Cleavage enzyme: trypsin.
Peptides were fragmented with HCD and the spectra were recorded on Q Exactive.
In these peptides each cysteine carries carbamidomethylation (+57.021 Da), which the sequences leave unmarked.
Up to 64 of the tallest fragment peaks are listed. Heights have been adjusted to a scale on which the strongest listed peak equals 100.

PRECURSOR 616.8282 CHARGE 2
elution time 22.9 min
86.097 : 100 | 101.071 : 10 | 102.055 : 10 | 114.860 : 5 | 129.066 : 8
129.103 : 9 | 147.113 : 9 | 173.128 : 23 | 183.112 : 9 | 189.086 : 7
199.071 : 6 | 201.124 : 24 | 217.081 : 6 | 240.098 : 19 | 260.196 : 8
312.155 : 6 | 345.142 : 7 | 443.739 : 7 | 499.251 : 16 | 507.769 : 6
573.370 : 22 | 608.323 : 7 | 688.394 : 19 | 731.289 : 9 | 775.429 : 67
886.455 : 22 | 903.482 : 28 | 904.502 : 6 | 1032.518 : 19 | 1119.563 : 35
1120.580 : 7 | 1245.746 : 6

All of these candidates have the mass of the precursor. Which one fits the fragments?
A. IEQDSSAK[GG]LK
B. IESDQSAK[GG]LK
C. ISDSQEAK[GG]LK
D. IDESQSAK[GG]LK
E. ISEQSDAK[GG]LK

The answer is E, ISEQSDAK[GG]LK.

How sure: secure, 99%
Assigned peaks: 147.113 = y1 | 260.196 = y2 | 573.370 = y4 | 688.394 = y5 | 775.429 = y6 | 903.482 = y7 | 1032.518 = y8 | 1119.563 = y9 | 201.124 = b2 | 129.103 = y1-H2O | 886.455 = y7-NH3 | 443.739 = y7-NH3^2 | 507.769 = y8-H2O^2 | 183.112 = b2-H2O | 312.155 = b3-H2O | 173.128 = a2 | 189.086 = internal SE-CO | 199.071 = internal SE-H2O | 217.081 = internal SE | 345.142 = internal SEQ | 86.097 = immonium L/I | 101.071 = immonium Q | 102.055 = immonium E